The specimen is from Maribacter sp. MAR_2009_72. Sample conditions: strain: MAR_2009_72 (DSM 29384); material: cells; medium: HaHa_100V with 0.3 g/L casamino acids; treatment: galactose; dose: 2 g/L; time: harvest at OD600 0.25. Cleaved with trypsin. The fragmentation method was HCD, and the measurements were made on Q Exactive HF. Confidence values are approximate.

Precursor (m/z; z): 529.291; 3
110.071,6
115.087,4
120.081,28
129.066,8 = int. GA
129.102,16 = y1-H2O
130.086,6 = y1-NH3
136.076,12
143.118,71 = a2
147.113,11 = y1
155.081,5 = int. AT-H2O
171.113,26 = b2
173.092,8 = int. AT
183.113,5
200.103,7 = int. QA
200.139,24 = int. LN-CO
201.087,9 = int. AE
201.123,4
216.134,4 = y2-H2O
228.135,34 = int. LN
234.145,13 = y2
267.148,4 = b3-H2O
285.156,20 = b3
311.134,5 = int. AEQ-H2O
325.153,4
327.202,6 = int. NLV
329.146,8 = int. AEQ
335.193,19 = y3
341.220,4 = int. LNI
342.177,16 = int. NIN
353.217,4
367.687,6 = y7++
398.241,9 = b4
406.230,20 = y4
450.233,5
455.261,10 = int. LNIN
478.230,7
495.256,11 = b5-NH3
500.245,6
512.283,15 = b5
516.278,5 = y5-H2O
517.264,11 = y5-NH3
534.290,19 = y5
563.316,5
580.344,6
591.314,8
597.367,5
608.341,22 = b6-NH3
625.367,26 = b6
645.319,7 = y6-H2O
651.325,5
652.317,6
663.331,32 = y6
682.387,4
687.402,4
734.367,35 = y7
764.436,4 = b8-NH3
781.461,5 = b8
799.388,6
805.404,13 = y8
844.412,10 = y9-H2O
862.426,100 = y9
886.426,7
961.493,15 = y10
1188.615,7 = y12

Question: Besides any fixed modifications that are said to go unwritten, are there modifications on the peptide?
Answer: No, there is none to report.

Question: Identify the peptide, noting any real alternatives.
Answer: GLNINLVGAAEQATSK - high

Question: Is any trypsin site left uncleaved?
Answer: Zero.